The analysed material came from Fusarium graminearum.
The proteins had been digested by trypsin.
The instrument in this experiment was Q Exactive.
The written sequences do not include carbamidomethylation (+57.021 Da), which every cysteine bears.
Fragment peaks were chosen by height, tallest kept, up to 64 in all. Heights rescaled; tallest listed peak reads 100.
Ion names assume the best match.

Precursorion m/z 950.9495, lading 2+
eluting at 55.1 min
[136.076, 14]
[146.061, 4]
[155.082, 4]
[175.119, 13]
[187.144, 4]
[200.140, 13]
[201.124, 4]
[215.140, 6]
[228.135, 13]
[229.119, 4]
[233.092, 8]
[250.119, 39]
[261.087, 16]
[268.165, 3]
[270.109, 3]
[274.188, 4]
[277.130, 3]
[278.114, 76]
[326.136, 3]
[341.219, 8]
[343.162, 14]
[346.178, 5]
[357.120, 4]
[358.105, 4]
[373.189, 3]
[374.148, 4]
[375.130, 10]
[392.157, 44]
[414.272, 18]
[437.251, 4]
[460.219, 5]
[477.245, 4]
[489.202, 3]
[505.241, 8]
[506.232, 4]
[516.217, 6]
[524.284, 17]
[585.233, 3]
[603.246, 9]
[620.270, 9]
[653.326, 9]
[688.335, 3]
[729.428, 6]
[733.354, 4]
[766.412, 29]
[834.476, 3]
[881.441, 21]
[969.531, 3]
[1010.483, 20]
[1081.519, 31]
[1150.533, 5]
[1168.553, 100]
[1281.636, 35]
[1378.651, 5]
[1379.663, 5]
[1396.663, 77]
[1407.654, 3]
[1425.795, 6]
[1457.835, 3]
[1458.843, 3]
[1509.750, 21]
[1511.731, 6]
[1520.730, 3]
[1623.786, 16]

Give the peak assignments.
- immonium Y, 136.076
- y1, 175.119
- internal NI-CO, 200.140
- internal IS, 201.124
- internal NI, 228.135
- internal ID, 229.119
- a2, 250.119
- b2-NH3, 261.087
- y2, 274.188
- b2, 278.114
- internal NID, 343.162
- b3-H2O, 374.148
- b3-NH3, 375.130
- b3, 392.157
- y3, 437.251
- a4, 477.245
- b4, 505.241
- y4, 524.284
- b5-NH3, 603.246
- b5, 620.270
- y5, 653.326
- b6, 733.354
- y6, 766.412
- y7, 881.441
- y8, 1010.483
- y9, 1081.519
- y10-H2O, 1150.533
- y10, 1168.553
- y11, 1281.636
- y12-H2O, 1378.651
- y12-H2O isotope, 1379.663
- y12, 1396.663
- y13, 1509.750
- y14, 1623.786

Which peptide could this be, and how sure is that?
NYNIDISAEDLESYVR (firm)